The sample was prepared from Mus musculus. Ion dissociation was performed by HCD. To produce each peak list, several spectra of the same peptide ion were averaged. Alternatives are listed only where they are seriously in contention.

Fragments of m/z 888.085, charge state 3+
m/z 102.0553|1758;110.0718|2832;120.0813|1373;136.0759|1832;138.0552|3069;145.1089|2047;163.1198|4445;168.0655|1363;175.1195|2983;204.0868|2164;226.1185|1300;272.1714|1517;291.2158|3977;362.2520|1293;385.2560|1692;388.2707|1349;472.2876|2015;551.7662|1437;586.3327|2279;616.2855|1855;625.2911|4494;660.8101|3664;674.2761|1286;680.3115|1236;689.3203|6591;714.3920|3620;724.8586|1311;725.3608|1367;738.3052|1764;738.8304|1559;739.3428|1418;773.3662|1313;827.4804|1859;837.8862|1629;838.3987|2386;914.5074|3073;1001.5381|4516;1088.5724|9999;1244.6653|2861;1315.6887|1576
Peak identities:
  102.06 immonium E
  120.08 immonium F
  145.11 intact tag
  175.12 y1+
  385.26 y3+
  472.29 y4+
  586.33 y5+
  625.29 b10-H3PO4++
  660.81 b11-H3PO4++
  674.28 b10++
  689.32 b12-H3PO4++
  714.39 y6+
  738.31 b12++
  827.48 y7+
  914.51 y8+
  1001.54 y9+
  1088.57 y10+
  1244.67 y12+
  1315.69 y13+
Assignment: (itraq4)-RFPS(ph)TGSC(cam)TEAGVSSSLQNSPIR
Certainty: 35%
Other candidates: (itraq4)-RFPSTGS(ph)C(cam)TEAGVSSSLQNSPIR (confidence 35%); (itraq4)-RFPST(ph)GSC(cam)TEAGVSSSLQNSPIR (confidence 20%); (itraq4)-RFPSTGSC(cam)T(ph)EAGVSSSLQNSPIR (confidence 10%)
The peaks do not settle the modification site.